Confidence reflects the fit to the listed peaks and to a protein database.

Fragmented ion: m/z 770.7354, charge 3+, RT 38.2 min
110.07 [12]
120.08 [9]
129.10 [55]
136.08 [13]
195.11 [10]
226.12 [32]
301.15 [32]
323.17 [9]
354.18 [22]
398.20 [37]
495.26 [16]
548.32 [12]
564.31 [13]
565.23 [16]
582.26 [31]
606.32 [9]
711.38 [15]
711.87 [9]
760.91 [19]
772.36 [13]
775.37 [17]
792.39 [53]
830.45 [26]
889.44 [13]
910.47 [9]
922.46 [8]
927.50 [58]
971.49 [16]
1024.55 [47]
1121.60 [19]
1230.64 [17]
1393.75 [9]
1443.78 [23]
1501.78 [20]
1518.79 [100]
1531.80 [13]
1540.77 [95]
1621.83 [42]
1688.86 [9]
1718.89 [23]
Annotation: 195.11: internal PP | 226.12: internal PQ | 301.15: y3 | 323.17: internal PPQ | 354.18: internal PQQ | 398.20: y4 | 495.26: y5 | 548.32: internal PPPAGK | 564.31: internal PQQPL | 565.23: b6-NH3 | 582.26: b6 | 711.38: y15++ | 775.37: b8-NH3 | 792.39: b8 | 889.44: b9 | 971.49: y10 | 1501.78: y16-NH3 | 1518.79: y16 | 1621.83: b17 | 1718.89: b18
Interpretation: GGNPQQPLPPPAGKPQGPPPPPQG
Est. probability: 90%
Modifications: none
Precursor mass error: -3.2 ppm
Matched intensity: 53%
Bonds covered: 9 of 23
Protein match: Basic salivary proline-rich protein 3 (PRB3, Q04118)
Protein positions: 315-338
Protein's organism: Homo sapiens
Stretches of unproven order: G1-Q6, P7-L8, P10-K14, P15-G17, P22-G24

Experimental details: Species sampled: Homo sapiens. Conditions of this sample: material: jejunum biopsy tissue; extract: peptides, guanidine HCl homogenate, acetonitrile precipitation, HLB solid phase extraction, reduced and alkylated. The peptides were not produced by a protease digestion step. Instrument | Q Exactive.